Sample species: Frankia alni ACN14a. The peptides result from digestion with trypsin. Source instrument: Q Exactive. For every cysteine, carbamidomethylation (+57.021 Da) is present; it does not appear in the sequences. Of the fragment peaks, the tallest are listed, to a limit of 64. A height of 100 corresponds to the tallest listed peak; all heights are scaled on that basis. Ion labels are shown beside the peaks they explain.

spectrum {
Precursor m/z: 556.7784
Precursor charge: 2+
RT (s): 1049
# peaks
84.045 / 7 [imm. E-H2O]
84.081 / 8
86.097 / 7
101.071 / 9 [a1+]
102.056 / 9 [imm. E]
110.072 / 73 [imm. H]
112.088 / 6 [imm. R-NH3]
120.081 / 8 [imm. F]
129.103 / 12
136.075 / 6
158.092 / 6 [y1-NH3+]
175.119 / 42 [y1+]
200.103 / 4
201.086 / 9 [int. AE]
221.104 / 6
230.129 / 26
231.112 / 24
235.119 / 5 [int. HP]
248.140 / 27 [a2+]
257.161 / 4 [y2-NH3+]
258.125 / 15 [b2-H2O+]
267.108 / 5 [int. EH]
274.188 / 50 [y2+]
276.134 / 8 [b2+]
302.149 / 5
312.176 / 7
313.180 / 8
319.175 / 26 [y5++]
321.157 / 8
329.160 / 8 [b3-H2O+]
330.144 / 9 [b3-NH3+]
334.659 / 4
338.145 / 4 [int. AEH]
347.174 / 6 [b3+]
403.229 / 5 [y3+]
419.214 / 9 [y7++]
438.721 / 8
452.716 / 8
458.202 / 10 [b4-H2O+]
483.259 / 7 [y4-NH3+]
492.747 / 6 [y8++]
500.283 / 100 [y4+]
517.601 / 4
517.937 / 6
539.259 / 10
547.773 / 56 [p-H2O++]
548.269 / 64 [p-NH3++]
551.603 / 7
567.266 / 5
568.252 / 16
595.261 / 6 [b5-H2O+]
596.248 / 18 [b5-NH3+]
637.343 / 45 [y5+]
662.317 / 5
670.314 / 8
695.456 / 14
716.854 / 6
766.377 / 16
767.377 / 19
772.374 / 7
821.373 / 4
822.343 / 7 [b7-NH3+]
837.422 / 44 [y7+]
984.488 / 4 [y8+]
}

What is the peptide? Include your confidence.
QFAEHPEVR
Confidence: very high

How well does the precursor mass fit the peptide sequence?
Since the calculated m/z is 556.7778, the error works out to +1.1 ppm.

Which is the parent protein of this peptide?
Beta-ketoadipyl CoA thiolase with thiolase-like domain (FRAAL2097, Q0RNY9), residues 356 to 364.

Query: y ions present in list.
y1, y2, y3, y4, y5, y7 and y8.

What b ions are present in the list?
b2 and b3.